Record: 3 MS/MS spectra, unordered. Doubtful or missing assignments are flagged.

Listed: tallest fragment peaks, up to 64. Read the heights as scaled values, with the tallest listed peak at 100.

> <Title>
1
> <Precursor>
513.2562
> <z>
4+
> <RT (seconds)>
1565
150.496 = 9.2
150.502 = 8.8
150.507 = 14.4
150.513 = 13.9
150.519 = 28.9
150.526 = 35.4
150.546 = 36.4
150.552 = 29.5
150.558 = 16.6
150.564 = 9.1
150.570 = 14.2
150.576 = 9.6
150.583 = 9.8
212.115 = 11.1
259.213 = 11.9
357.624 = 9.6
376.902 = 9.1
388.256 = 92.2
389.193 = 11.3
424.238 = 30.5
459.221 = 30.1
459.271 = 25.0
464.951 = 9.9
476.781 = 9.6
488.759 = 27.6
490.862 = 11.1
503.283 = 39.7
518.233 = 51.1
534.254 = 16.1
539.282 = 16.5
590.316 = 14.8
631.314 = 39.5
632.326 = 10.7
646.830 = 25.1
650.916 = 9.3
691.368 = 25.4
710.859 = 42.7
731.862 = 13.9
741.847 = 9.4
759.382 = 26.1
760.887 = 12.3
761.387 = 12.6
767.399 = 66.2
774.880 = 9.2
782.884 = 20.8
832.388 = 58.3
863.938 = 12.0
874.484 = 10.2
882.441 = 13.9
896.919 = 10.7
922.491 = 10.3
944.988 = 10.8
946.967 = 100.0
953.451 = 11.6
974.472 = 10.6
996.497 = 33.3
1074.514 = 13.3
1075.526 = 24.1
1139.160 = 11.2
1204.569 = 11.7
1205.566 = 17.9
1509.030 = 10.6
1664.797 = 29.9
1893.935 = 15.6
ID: KLEDSTRETQSQLETER, secure, 99%
Calculated mass: 2048.9974 Da
Precursor mass error: -0.9 ppm
Share of listed intensity explained: 61%
Protein match: Desmoplakin (DSP, P15924)
Species: Homo sapiens
Labelled peaks:
259.213,c2+
388.256,c3+
389.193,z3+
424.238,c7++
488.759,c8++
503.283,c4+
518.233,z4+
534.254,y4+
539.282,c9++
590.316,c5+
631.314,z5+
632.326,z5+H+
646.830,c11++
691.368,c6+
710.859,c12++
759.382,z6+
767.399,c13++
774.880,z13++
782.884,y13++
832.388,z14++
882.441,c15++
896.919,z15++
946.967,c16++
953.451,z16++
974.472,z8+
1074.514,y9-NH3+
1075.526,z9+
1204.569,z10+
1205.566,z10+H+

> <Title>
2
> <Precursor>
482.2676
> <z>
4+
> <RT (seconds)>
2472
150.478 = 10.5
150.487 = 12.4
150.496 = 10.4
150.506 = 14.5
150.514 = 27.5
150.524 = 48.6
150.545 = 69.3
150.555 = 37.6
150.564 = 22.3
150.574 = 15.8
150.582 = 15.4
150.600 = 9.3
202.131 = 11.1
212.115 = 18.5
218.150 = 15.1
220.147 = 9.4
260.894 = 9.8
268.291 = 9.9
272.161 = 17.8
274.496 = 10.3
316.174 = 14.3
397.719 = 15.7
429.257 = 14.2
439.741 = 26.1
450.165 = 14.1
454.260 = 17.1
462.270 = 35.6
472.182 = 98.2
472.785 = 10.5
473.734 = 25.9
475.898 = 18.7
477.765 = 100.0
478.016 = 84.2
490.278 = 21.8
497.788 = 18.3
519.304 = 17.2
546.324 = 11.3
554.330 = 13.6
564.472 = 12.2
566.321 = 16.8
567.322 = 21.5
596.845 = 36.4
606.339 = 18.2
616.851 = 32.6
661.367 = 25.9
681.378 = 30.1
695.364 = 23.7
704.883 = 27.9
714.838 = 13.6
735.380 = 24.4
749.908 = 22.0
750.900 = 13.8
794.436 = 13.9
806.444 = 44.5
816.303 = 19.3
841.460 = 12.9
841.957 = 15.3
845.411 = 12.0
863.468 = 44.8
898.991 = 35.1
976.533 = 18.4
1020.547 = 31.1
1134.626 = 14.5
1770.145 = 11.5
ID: HGLPPSETIAIVEHINAK, secure, 99%
Calculated mass: 1925.0371 Da
Precursor mass error: +2.2 ppm
Share of listed intensity explained: 54%
Protein match: Pyridoxal phosphate homeostasis protein (PLPBP, O94903)
Species: Homo sapiens
Labelled peaks:
202.131,z2+
212.115,c2+
218.150,y2+
316.174,z3+
397.719,z7++
429.257,z4+
454.260,z8++
462.270,y8++
477.765,prec-H2O++++
478.016,prec-NH3++++
497.788,y9++
519.304,c5+
546.324,z10++
554.330,y10++
566.321,z5+
567.322,c11++
596.845,z11++
606.339,c6+
616.851,c12++
661.367,z12++
681.378,c13++
695.364,z6+
704.883,z13++
735.380,c7+
749.908,c14++
794.436,z7+
806.444,c15++
863.468,c16++
898.991,c17++
1020.547,c10+

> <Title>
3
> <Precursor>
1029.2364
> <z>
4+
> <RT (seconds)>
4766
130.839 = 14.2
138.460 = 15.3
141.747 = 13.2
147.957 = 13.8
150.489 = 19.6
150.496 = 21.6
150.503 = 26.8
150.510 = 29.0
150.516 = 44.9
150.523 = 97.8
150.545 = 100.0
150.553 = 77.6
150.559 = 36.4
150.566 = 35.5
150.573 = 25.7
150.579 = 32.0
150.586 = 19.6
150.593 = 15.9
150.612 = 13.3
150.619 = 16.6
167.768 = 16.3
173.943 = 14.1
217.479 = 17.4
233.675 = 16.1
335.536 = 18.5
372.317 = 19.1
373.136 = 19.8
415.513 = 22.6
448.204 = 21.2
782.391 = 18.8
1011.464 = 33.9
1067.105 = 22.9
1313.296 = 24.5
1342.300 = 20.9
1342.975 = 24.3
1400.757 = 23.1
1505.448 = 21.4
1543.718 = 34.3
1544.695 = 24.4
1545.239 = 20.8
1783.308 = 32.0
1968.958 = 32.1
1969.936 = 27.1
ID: no confident match

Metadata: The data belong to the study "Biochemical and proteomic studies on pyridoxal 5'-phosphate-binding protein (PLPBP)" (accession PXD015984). Taxonomy: Homo sapiens. Structural study of the conserved pyridoxal 5'-phosphate-binding protein (PLPBP, PROSC) using cross-linking mass spectrometry. The protein was cross-linked with DSSO at two ratios, and the dimer and monomer forms were analysed by EThcD or MS3-based acquisition. The digest was prepared with trypsin. Which instrument and fragmentation? Orbitrap Fusion ETD and EThcD.